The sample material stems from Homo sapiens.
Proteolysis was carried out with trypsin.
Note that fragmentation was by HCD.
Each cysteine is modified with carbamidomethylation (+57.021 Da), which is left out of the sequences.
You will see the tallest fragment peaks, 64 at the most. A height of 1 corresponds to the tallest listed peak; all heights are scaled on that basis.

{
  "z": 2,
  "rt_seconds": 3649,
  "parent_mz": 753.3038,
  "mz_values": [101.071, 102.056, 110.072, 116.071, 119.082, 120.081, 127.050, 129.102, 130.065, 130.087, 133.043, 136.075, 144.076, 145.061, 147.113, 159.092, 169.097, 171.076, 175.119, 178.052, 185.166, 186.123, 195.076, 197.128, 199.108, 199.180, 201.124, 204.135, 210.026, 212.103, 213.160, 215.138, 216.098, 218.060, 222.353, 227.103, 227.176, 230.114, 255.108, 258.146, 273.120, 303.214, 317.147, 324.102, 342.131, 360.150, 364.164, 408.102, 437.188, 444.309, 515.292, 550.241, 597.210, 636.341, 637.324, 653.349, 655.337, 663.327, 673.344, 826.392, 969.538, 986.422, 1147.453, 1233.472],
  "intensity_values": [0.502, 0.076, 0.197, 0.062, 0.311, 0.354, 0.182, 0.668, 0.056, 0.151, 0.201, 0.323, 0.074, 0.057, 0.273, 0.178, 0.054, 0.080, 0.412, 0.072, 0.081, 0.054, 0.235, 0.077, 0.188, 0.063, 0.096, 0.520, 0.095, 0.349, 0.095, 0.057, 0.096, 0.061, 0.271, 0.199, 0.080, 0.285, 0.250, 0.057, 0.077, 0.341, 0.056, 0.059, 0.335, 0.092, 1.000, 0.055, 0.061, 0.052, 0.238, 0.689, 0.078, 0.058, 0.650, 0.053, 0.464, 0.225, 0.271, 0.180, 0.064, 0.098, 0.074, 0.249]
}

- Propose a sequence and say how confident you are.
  {"[+43.0058]-TQSCCYLWCGK": "99%"}

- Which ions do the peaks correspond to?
  364.164 [y3] | 550.241 [y4] | 129.102 [y1-H2O] | 204.135 [y2] | 101.071 [imm. Q] | 136.075 [imm. Y] | 147.113 [y1] | 255.108 [b2-H2O] | 1233.472 [y9] | 663.327 [y5] | 133.043 [imm. C(cam)] | 826.392 [y6] | 159.092 [imm. W] | 130.087 [y1-NH3] | 986.422 [y7] | 360.150 [b3] | 273.120 [b2] | 437.188 [internal CYL] | 145.061 [b1] | 408.102 [internal SCC] | 186.123 [y2-H2O]

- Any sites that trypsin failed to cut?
  Missed sites: 0.

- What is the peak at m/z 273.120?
  m/z 273.120, ion b2, the first 2 residues (TQ), charge 1+.

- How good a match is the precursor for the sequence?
  The theoretical m/z is 753.3021, which gives an error of +2.2 ppm.

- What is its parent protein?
  Villin-1 (VIL1, P09327), residues 550 to 560.